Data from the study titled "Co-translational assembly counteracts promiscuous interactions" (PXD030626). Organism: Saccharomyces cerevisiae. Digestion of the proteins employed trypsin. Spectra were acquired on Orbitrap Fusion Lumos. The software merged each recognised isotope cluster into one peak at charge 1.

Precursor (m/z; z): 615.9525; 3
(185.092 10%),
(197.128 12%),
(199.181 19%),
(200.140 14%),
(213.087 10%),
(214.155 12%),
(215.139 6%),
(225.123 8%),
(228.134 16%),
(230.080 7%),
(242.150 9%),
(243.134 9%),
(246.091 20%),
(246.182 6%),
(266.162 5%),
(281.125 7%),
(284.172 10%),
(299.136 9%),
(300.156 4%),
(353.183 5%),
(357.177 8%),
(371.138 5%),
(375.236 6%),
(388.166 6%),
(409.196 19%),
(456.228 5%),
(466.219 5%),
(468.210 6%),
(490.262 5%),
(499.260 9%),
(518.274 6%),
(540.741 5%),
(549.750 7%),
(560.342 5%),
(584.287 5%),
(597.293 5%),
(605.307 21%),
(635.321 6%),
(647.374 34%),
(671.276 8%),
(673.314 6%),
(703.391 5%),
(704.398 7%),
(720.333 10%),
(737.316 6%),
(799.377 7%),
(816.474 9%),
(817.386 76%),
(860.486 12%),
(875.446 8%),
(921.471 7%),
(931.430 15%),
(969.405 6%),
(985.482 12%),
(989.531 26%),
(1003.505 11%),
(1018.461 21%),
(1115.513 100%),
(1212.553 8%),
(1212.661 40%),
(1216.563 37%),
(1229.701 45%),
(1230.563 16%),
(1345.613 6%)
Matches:
- AAMNLETPSNPDSAYHK | 0.99
Mods: none | Elemental formula: C78H120N22O28S | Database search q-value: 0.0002 | Order taken from the database: A1-N4, A14-Y15, H16-K17
Annotation: int. PS at 185.092, int. NL-CO at 200.140, int. PD at 213.087, int. LE-CO at 215.139, int. LE-H2O at 225.123, int. NL at 228.134, int. LE at 243.134, int. MN at 246.091, y2-H2O at 266.162, int. PSN-H2O at 281.125, y2 at 284.172, int. PSN at 299.136, int. NLE at 357.177, b4-NH3 at 371.138, b4 at 388.166, y7(2+) at 409.196, y8(2+) at 466.219, y4 at 518.274, y10-NH3(2+) at 549.750, y5 at 605.307, int. PDSAYH at 671.276, y6 at 720.333, y7-H2O at 799.377, y7 at 817.386, y8 at 931.430, y9 at 1018.461, y10 at 1115.513, y11 at 1216.563, y12 at 1345.613